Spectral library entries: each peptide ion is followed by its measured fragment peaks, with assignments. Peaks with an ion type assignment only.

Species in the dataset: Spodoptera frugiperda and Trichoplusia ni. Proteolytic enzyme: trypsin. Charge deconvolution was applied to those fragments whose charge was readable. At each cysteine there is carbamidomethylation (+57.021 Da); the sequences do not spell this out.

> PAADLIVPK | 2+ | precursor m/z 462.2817
```
129.102 : 83 = y1-H2O
130.086 : 38 = y1-NH3
141.102 : 44 = a2
147.113 : 71 = y1
169.097 : 29 = b2
226.155 : 23 = y2-H2O
240.134 : 18 = b3
244.166 : 100 = y2
300.155 : 19 = int ADL
355.161 : 33 = b4
468.247 : 35 = b5
```
Probability correct: 0.99

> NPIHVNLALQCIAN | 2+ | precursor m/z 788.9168
```
110.071 : 29 = imm(H)
133.043 : 35 = imm(C(cam))
133.060 : 28 = y1
187.071 : 19 = y2-NH3
204.098 : 23 = y2
345.158 : 11 = int CIA
462.245 : 18 = b4
561.315 : 21 = b5
675.355 : 14 = b6
842.456 : 11 = b8-NH3
859.477 : 100 = b8
972.562 : 55 = b9
1100.620 : 28 = b10
1260.649 : 18 = b11
```
Probability correct: 0.99

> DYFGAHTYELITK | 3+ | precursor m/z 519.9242
```
110.072 : 22 = imm(H)
120.081 : 34 = imm(F)
129.102 : 18 = y1-H2O
130.086 : 11 = y1-NH3
136.076 : 34 = imm(Y)
147.113 : 17 = y1
199.180 : 13 = int LI-CO
205.097 : 6 = int FG
227.175 : 5 = int LI
230.150 : 7 = y2-H2O
248.161 : 23 = y2
251.103 : 100 = a2
266.124 : 4 = int GAH
279.100 : 7 = b2
361.245 : 5 = y3
394.160 : 4 = int TYE
766.435 : 4 = y6
867.481 : 9 = y7
986.532 : 11 = y8-H2O
1004.544 : 11 = y8
1114.592 : 4 = y10-H2O
1132.599 : 6 = y10
1279.672 : 5 = y11
```
Probability correct: 0.99

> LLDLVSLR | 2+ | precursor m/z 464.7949
```
158.092 : 6 = y1-NH3
173.128 : 5 = int SL-CO
175.119 : 24 = y1
199.180 : 67 = a2
201.123 : 15 = int SL
227.175 : 15 = b2
229.118 : 10 = int LD
271.176 : 5 = y2-NH3
288.203 : 5 = y2
342.202 : 17 = b3
358.209 : 9 = y3-NH3
375.235 : 13 = y3
457.277 : 2 = y4-NH3
474.303 : 23 = y4
587.387 : 40 = y5
684.408 : 3 = y6-H2O
685.387 : 3 = y6-NH3
702.414 : 100 = y6
815.498 : 19 = y7
```
Probability correct: 0.99

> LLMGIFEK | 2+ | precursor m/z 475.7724
```
120.081 : 35 = imm(F)
129.102 : 24 = y1-H2O
130.086 : 11 = y1-NH3
147.113 : 26 = y1
189.069 : 11 = int MG
199.180 : 100 = a2
227.175 : 25 = b2
233.165 : 3 = int IF-CO
249.123 : 6 = int FE-CO
258.145 : 19 = y2-H2O
261.160 : 4 = int IF
276.155 : 19 = y2
277.118 : 13 = int FE
302.153 : 28 = int LMG
318.181 : 7 = int GIF
423.223 : 34 = y3
536.310 : 5 = y4
593.330 : 21 = y5
724.369 : 43 = y6
837.456 : 10 = y7
```
Probability correct: 0.99